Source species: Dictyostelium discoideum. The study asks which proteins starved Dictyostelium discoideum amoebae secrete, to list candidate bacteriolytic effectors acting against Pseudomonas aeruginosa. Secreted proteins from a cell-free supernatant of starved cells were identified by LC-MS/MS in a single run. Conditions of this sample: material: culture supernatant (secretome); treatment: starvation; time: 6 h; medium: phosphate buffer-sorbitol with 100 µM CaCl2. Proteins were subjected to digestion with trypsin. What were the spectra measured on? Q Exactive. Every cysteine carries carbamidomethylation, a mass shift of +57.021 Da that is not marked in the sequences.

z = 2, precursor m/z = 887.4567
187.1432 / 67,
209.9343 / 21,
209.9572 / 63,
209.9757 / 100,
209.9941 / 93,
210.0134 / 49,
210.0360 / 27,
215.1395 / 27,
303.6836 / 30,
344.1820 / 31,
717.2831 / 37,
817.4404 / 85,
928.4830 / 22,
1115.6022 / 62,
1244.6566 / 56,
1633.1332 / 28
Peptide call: TIEWEGIQPFLESPK [0.90]
Calculated mass: 1772.8985 Da; Precursor mass error: +0.2 ppm; Intensity explained: 44%; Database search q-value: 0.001; From protein: Probable serine carboxypeptidase CPVL (cpvl, Q869Q8); Protein positions: 428-442; Protein's organism: Dictyostelium discoideum; Neutral mass: 1772.899 Da; Residues whose order the peaks leave open: T1-I2, G6-Q8, P9-K15
Peaks accounted for: 187.1432 [a2], 215.1395 [b2], 344.1820 [b3], 817.4404 [y7], 928.4830 [y8-NH3], 1115.6022 [y10], 1244.6566 [y11]